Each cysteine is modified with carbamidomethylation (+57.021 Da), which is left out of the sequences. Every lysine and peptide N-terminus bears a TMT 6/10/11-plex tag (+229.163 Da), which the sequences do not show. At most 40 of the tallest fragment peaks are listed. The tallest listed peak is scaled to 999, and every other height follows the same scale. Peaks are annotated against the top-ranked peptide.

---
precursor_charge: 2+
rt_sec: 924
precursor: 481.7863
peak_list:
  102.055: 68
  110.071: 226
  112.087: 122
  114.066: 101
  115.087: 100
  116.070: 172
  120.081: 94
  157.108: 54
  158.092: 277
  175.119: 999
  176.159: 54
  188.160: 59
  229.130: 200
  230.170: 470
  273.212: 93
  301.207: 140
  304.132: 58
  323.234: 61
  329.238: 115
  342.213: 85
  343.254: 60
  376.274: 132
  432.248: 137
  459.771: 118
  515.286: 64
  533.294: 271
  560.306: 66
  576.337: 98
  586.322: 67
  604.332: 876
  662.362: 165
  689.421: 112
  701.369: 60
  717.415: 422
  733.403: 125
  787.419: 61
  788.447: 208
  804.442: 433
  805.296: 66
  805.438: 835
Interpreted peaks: 112.087 R-NH3 immonium; 157.108 y1-H2O; 158.092 y1-NH3; 175.119 y1; 229.130 y2-NH3; 230.170 tag ion; 273.212 a1; 301.207 b1; 304.132 internal MTA; 342.213 y3-NH3; 432.248 b2; 515.286 b3-H2O; 533.294 b3; 576.337 a4; 586.322 b4-H2O; 604.332 b4; 662.362 y6; 689.421 a5; 717.415 b5; 788.447 b6
Proposed peptide: AMTALAR [99%]
Modifications: only the fixed ones
Precursor error: -0.1 ppm
Explained intensity: 62%
Backbone bonds with an ion: 6 of 6
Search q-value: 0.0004
Protein match: Pre-mRNA-splicing factor ISY1 homolog (ISY1, F1P220)
Neutral mass: 961.558 Da
Order not shown by the fragments: none

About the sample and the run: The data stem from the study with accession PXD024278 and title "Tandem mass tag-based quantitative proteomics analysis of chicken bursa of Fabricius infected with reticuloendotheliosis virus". Taxonomy: Gallus gallus. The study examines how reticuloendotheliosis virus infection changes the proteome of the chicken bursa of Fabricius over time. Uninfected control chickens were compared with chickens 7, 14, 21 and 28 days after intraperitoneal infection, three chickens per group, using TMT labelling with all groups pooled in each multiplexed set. Experimental condition: strain: specific-pathogen-free chicken; material: bursa of Fabricius; fraction: 5. Enzyme used for proteolysis: trypsin. The measurements used Q Exactive Plus as the mass spectrometer and HCD for fragmentation.